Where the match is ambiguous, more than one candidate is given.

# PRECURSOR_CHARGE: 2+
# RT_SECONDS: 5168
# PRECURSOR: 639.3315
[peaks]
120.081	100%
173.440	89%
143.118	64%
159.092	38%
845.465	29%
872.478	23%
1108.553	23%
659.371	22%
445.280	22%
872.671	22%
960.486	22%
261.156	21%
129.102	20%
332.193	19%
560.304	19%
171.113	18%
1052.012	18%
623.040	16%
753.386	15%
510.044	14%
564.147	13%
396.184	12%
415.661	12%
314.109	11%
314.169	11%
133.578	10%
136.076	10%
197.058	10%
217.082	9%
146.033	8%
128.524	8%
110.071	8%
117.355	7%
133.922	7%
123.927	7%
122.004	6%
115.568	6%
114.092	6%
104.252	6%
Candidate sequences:
* AVFDWVDIAGGK (confidence 0.99)
Mods: none; Formula: C60H88N14O17; Error: +2.5 ppm; Cleavages seen: 7 of 11; Protein: Dystonin (DST, Q03001)
Peak annotations: y3 at 261.16, y4 at 332.19, y5 at 445.28, y6 at 560.30, y7 at 659.37, y9 at 960.49, b2 at 171.11, y1-H2O at 129.10, a2 at 143.12, immonium F at 120.08, immonium W at 159.09

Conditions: Source organism: Homo sapiens. Protease digestion: not performed. Spectra from Orbitrap Fusion.